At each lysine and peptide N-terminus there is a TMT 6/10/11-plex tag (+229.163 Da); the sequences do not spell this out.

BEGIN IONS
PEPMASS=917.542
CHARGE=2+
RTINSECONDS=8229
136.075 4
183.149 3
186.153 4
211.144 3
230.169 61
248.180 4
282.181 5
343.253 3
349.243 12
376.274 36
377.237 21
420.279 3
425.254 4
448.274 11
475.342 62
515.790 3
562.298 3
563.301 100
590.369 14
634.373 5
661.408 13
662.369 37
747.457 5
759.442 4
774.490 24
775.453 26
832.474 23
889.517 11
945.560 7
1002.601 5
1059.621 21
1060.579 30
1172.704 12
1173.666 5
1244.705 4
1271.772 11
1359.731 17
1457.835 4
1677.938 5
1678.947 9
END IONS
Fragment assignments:
* 376.27 = y1
* 475.34 = y2
* 590.37 = y3
* 661.41 = y4
* 774.49 = y5
* 889.52 = y6
* 1002.60 = y7
* 1059.62 = y8
* 1172.70 = y9
* 1271.77 = y10
* 1457.84 = y12
* 377.24 = b1
* 448.27 = b2
* 563.30 = b3
* 662.37 = b4
* 775.45 = b5
* 832.47 = b6
* 945.56 = b7
* 1060.58 = b8
* 1173.67 = b9
* 1244.71 = b10
* 1359.73 = b11
* 349.24 = a1
* 420.28 = a2
* 634.37 = a4
* 747.46 = a5
* 230.17 = cleaved tag
Match: FADVLGLDLADVK
Probability: 99%
Next best: -
Calculated mass: 1833.0653 Da
Matched intensity: 91%
Backbone bonds with an ion: 12 of 12
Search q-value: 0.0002
Protein: Glycogen-binding subunit 76A (Gbs-76A, Q9VVY3)
Species: Drosophila melanogaster
Precursor neutral mass: 1833.069 Da

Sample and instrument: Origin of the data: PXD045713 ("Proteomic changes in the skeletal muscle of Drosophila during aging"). This sample is of Drosophila melanogaster origin. Experimental condition: run type: fraction series; strain: w1118; material: thorax (skeletal muscle), male; mixed conditions: age 1 week and 8 weeks; fraction: 2. Proteolysis: trypsin. The spectra come from Orbitrap Fusion, and fragmentation was by HCD.